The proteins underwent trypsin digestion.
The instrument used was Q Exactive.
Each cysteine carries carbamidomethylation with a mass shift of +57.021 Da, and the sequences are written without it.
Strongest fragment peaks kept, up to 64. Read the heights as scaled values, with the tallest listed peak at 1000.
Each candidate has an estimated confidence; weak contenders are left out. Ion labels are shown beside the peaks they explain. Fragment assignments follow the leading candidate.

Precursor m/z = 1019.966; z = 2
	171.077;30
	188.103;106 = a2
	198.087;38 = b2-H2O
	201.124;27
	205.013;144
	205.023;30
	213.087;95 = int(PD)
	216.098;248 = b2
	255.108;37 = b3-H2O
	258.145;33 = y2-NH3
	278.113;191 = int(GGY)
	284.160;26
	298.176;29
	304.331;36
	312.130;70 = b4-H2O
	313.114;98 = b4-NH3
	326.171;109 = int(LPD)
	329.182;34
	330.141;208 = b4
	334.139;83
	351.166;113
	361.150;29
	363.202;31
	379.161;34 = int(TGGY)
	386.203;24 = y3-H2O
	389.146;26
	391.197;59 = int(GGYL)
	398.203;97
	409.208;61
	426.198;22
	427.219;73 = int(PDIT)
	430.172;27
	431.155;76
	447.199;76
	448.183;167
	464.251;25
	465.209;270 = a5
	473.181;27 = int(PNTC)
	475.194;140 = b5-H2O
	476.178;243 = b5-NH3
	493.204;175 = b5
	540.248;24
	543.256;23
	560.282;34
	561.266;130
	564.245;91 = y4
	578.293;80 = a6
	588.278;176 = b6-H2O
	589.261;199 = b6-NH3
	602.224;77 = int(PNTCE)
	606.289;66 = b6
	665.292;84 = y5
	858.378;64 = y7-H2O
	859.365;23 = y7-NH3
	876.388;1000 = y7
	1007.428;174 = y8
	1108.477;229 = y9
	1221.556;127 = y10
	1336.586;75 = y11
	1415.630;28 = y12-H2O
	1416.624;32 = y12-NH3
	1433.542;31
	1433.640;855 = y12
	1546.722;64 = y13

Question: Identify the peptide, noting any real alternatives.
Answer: NTGGYLPDITMPNTCEQK
Match probability: 99%

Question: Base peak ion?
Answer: m/z 876.388 is identified as y7, representing the last 7 residues (PNTCEQK), charge 1+.

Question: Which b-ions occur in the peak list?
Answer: b2, b4, b5 and b6.

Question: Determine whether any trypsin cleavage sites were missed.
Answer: The peptide contains none.

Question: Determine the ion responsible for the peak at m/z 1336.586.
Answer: m/z 1336.586: y11, the last 11 residues (DITMPNTCEQK), charge 1+.